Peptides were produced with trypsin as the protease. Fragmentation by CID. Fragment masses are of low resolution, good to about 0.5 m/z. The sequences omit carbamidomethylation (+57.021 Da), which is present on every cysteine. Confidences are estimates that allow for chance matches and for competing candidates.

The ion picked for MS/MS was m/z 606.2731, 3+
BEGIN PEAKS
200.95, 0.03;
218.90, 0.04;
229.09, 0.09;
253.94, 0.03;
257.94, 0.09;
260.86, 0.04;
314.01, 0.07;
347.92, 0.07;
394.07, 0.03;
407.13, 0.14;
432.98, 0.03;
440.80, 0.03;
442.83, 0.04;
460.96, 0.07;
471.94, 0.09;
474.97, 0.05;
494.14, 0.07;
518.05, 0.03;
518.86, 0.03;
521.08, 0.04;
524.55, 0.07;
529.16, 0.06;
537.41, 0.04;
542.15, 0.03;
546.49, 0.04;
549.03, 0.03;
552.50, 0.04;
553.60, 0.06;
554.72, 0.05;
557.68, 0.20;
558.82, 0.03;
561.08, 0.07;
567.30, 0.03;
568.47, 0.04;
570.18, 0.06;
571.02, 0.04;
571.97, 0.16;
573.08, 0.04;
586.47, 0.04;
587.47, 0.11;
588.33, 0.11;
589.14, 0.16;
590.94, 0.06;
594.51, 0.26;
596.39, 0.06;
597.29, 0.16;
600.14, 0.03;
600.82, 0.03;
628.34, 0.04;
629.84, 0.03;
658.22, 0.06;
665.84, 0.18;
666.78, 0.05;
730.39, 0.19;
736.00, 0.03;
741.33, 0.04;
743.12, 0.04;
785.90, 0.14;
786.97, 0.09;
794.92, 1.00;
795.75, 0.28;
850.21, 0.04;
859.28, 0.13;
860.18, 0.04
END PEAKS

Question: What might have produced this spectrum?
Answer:
- VEEEDTGDRPGASGAGNR, probability 99%

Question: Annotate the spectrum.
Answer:
  561.08 y6+
  471.94 y10++
  529.16 y11++
  557.68 y12++
  665.84 y14++
  730.39 y15++
  794.92 y16++
  859.28 y17++
  229.09 b2+
  200.95 a2+

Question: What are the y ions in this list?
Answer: y6, y10, y11, y12, y14, y15, y16 and y17.

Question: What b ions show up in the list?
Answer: b2.

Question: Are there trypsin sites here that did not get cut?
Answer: No missed cleavages.